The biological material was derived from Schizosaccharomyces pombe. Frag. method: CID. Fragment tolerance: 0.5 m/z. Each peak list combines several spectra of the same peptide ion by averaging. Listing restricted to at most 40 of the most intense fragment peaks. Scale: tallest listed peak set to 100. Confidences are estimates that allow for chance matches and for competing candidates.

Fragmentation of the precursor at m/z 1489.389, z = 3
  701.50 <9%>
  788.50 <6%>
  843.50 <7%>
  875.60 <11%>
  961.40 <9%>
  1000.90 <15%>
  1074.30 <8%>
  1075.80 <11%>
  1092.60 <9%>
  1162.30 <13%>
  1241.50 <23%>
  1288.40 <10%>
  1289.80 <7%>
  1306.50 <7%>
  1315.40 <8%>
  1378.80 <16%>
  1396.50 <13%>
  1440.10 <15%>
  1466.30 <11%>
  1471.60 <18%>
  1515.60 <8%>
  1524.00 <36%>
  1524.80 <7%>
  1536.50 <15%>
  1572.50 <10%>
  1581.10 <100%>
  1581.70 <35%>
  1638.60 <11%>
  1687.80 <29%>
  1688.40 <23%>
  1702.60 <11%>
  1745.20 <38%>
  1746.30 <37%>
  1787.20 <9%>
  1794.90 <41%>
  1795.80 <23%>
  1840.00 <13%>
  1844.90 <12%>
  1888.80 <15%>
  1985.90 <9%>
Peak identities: 701.50 (y6), 788.50 (y7 +S), 875.60 (y8 +S), 1075.80 (y10 +SL), 1378.80 (y13 +STD), 1000.90 (y20 2+), 1162.30 (y23 2+ +VSH), 1241.50 (y25 2+ +GT), 1396.50 (y27 2+ +YF), 1440.10 (y28 2+ +S), 1524.00 (y30 2+ +PA), 1581.10 (y31 2+ +N), 1745.20 (y34 2+ +DTI), 1794.90 (y35 2+ +V), 1844.90 (y36 2+ +V), 1092.60 (b10), 1985.90 (b18), 1840.00 (b36 2+), 1289.80 (b12-NH3)
Proposed peptide: DTNVFDSVVDTINPASYFGTVSHPVTPAGVSTDSLSSPIETNK
Confidence: probable
Modified residues: none
Elemental formula: C195H301N49O71
Matched intensity: 56%
Organism: Schizosaccharomyces pombe
Order not fixed by the main ion series: D1-S7, T11-I12, P14-A15, Y17-F18, G19-T20, V21-H23, P24-V30, S31-D33, S34-L35, P38-K43